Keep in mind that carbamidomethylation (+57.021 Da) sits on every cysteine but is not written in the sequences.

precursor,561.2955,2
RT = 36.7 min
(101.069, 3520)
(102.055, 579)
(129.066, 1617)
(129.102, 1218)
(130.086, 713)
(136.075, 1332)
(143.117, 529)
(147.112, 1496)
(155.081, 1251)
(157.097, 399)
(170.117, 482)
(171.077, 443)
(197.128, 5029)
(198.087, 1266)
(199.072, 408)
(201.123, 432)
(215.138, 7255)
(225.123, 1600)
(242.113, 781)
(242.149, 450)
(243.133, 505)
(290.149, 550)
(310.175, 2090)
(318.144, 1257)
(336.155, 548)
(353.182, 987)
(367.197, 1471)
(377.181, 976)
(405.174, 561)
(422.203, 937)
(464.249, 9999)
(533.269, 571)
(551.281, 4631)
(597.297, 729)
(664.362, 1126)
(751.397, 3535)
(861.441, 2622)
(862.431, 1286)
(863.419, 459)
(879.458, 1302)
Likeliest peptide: EIQSISPGYK, probability 99%
Elemental formula: C50H80N12O17
Calculated monoisotopic mass: 1120.5764 Da
Precursor mass error: +0.0 ppm
Intensity explained: 73%
Bond coverage: 8 of 9
Protein match: Restriction endonuclease type IV Mrr domain-containing protein (HMPREF9195_00396, A0AA87TFM8)
Protein positions: 294-303
Measured neutral mass: 1120.576 Da
Peak annotations: a1 = 102.06, y1-H2O = 129.10, y1-NH3 = 130.09, Imm-Y = 136.08, y1 = 147.11, int PG = 155.08, int SI = 201.12, a2 = 215.14, b2-H2O = 225.12, int SPG = 242.11, int IQ = 242.15, b2 = 243.13, y2 = 310.18, int PGY = 318.14, b3-H2O = 353.18, y3 = 367.20, int SPGY = 405.17, y4 = 464.25, y5-H2O = 533.27, y5 = 551.28, y6 = 664.36, y7 = 751.40, y8-H2O = 861.44, y8-NH3 = 862.43, y8 = 879.46

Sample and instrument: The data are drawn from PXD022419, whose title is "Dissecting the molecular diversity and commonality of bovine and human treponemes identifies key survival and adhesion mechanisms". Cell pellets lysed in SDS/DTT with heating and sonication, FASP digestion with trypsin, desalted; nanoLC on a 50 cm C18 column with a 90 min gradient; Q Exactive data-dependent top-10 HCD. The sample: material: cell pellet. Proteins were subjected to digestion with trypsin. Acquisition was done on Q Exactive.